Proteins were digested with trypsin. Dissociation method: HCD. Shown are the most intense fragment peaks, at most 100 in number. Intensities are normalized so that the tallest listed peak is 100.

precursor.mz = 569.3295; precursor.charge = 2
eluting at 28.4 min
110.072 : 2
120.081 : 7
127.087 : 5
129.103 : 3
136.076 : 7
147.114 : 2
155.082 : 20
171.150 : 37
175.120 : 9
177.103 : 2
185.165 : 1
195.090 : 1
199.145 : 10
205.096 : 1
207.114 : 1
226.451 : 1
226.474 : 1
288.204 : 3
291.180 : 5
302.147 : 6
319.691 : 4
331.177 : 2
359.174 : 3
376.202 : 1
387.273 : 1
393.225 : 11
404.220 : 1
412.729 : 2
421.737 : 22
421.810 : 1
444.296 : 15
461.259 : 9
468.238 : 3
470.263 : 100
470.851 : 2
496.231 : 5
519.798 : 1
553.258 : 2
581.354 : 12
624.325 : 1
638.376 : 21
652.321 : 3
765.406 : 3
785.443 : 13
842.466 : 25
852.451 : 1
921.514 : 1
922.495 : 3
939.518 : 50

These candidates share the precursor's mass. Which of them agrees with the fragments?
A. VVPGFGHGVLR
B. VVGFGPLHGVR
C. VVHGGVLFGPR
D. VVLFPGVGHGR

Candidate A: VVPGFGHGVLR. Tally of matched b and y ions: 17 for A, 7 for B, 6 for C and 5 for D.

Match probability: 0.99
Peak identities:
175.120 → y1+
288.204 → y2+
387.273 → y3+
444.296 → y4+
581.354 → y5+
291.180 → y5++
638.376 → y6+
319.691 → y6++
785.443 → y7+
393.225 → y7++
842.466 → y8+
421.737 → y8++
939.518 → y9+
470.263 → y9++
519.798 → y10++
199.145 → b2+
376.202 → b8++
922.495 → y9-NH3+
171.150 → a2+
127.087 → int. PG-CO
155.082 → int. PG
177.103 → int. GF-CO
195.090 → int. GH
205.096 → int. GF
359.174 → int. PGFG
496.231 → int. PGFGH
553.258 → int. PGFGHG
110.072 → Imm-H
120.081 → Imm-F